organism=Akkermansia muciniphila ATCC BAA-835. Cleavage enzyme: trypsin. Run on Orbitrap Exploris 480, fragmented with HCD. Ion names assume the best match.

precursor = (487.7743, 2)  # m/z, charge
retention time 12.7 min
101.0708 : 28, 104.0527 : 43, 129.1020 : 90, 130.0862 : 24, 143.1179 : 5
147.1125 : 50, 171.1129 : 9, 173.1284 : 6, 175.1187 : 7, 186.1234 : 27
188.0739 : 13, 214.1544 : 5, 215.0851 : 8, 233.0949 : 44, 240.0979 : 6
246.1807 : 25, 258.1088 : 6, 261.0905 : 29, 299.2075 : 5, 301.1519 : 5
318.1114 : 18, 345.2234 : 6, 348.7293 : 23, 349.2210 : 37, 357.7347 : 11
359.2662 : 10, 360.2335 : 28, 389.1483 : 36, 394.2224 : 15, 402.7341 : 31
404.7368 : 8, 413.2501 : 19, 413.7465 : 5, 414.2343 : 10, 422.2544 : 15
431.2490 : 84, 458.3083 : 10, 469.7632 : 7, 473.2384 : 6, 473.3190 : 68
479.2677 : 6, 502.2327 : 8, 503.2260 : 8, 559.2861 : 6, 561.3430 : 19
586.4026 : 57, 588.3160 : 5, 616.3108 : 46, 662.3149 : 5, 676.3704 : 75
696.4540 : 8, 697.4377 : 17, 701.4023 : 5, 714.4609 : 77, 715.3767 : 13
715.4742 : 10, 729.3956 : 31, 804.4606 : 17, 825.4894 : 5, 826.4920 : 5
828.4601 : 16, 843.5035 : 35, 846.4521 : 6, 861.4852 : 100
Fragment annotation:
147.1125  y1
360.2335  y3
473.3190  y4
586.4026  y5
714.4609  y6
357.7347  y6++
843.5035  y7
422.2544  y7++
261.0905  b2
389.1483  b3
502.2327  b4
129.1020  y1-H2O
130.0862  y1-NH3
697.4377  y6-NH3
349.2210  y6-NH3++
825.4894  y7-H2O
413.2501  y7-H2O++
413.7465  y7-NH3++
233.0949  a2
240.0979  EQ-H2O internal
258.1088  EQ internal
101.0708  imm Q
104.0527  imm M
Top hit: MEQILGRK (fairly high)
Theoretical neutral mass: 973.5379 Da
Mass error: -3.9 ppm
Bonds covered: 6 of 7
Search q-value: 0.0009
Organism: Akkermansia muciniphila
Observed mass: 973.534 Da
Apparently also in the isolation window: IGKDAMIVK, charge 2, m/z 487.79; its peaks: b2 171.1129, y2 246.1807, b3 299.2075, y3 359.2662, b4 414.2343, y5 561.3430, b6 616.3108, y6 676.3704, b7 729.3956, y7 804.4606, b8 828.4601, y8 861.4852